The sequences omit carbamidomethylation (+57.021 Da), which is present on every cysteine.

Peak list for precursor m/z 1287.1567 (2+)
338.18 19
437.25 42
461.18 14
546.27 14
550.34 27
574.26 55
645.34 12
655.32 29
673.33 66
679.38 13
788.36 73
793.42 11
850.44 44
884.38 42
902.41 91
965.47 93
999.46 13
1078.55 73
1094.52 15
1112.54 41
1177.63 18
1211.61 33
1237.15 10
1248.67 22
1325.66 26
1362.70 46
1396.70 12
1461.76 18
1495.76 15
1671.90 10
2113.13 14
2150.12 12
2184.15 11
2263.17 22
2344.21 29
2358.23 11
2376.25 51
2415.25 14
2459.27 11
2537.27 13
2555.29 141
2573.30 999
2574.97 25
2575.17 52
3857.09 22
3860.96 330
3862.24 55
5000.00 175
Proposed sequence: ASACALVDNPIVNAVIDGNEIVYR
Confidence: firm, 99%
Modifications: only the fixed ones
Theoretical neutral mass: 2572.2955 Da
Precursor mass error: +1.3 ppm
Matched intensity: 67%
Bond coverage: 21 of 23
Explained peaks: 338.18 (y2); 437.25 (y3); 461.18 (b5); 546.27 (a6); 550.34 (y4); 574.26 (b6); 645.34 (a7); 655.32 (b7-H2O); 673.33 (b7); 679.38 (y5); 788.36 (b8); 793.42 (y6); 850.44 (y7); 902.41 (b9); 965.47 (y8); 999.46 (b10); 1078.55 (y9); 1094.52 (b11-H2O); 1112.54 (b11); 1177.63 (y10); 1211.61 (b12); 1248.67 (y11); 1325.66 (b13); 1362.70 (y12); 1396.70 (b14); 1461.76 (y13); 1495.76 (b15); 1671.90 (y15); 2113.13 (y19); 2184.15 (y20); 2344.21 (y21); 2415.25 (y22); 2573.30 (prec)

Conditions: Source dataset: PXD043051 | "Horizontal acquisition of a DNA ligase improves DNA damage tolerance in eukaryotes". Source species: Adineta vaga. The sample: material: whole animal soluble protein extract. Digestion: trypsin. Tandem mass spectra were obtained on timsTOF Pro.